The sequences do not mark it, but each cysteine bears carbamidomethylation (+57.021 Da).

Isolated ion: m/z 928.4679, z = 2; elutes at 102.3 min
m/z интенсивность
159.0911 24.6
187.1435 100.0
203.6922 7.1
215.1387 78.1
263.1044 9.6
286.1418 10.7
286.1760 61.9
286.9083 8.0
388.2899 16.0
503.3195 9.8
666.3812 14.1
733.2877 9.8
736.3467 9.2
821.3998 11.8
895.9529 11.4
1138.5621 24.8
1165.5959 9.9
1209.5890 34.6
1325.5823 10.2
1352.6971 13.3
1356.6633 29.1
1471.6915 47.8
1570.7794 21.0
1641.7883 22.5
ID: TIAVDFAS[Formyl]EDIYDKIK
Match probability: 85%
Mass error: -2.1 ppm
Matched intensity: 82%
Bonds covered: 9 of 15
Protein: Very-long-chain 3-oxoacyl-CoA reductase (HSD17B12, Q53GQ0)
Location: 104-119
Organism: Homo sapiens
Observed mass: 1854.921 Da
Stretches of unproven order: T1-I2, S8-I11, K14-K16
Assigned peaks: 187.1435 = a2 | 215.1387 = b2 | 286.1760 = b3 | 1471.6915 = y12 | 1209.5890 = y10 | 1356.6633 = y11 | 1138.5621 = y9 | 1641.7883 = y14 | 1570.7794 = y13 | 388.2899 = y3 | 666.3812 = y5 | 821.3998 = y14(2+) | 503.3195 = y4 | 263.1044 = DF internal | 736.3467 = y12(2+)

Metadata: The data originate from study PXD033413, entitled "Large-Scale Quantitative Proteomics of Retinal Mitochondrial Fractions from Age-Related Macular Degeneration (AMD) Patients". Sample origin: Homo sapiens. Sample details: material: retinal pigment epithelium, organelle-enriched fraction; clinical group: early AMD (Minnesota Grading System stage 2). Digestion was done with trypsin. The peptides were measured on Orbitrap Fusion Lumos.